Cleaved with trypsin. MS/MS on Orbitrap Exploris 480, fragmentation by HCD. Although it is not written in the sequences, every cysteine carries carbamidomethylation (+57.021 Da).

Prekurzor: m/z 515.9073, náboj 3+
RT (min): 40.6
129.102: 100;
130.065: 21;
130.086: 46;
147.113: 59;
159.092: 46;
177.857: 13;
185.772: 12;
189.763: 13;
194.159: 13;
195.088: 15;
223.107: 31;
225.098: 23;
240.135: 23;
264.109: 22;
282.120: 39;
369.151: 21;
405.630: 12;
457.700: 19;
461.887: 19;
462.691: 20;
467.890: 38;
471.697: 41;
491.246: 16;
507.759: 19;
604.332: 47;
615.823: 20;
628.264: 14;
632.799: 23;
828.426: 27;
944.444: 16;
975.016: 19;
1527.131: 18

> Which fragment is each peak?
mz,ion
147.113,y1
491.246,y4
604.332,y5
828.426,y7
507.759,y8^2
632.799,y10^2
467.890,y11^3
282.120,b3
369.151,b4
471.697,b8^2
129.102,y1-18
130.086,y1-17
264.109,b3-18
462.691,b8-18^2
195.088,int(GH)
225.098,int(HS)
159.092,imm. W

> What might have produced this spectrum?
SGHSYWSHLESQK - 0.99